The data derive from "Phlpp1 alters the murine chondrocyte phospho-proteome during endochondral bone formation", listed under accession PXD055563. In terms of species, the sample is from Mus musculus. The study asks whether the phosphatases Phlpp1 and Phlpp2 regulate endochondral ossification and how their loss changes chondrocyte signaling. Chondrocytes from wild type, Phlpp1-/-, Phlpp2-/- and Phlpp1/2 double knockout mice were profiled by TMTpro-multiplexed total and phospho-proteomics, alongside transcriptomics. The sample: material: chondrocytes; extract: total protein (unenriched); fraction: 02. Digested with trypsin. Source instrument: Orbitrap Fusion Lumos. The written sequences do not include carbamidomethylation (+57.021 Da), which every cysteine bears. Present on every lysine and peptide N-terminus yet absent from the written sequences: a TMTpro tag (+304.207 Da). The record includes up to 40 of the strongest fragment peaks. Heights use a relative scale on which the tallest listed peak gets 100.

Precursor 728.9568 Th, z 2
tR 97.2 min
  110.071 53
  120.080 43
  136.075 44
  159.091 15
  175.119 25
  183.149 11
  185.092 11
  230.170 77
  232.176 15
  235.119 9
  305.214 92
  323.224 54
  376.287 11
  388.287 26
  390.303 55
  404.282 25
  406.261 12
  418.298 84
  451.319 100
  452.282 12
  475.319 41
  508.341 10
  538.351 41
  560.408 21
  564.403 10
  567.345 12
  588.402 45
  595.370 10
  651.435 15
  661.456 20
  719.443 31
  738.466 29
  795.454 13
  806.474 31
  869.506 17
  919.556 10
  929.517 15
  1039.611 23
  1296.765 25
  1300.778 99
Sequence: IGLMSLSK [99%]
PTMs: only the fixed ones
Calculated monoisotopic mass: 1455.8980 Da
Mass error: +0.7 ppm
Bonds covered: 7 of 7
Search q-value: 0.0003
Taxon: Mus musculus
Measured neutral mass: 1455.899 Da
Order not fixed by the main ion series: none
Assigned peaks:
451.32	y1
538.35	y2
651.44	y3
738.47	y4
869.51	y5
1039.61	y7
418.30	b1
475.32	b2
588.40	b3
719.44	b4
806.47	b5
919.56	b6
390.30	a1
560.41	a3
305.21	whole tag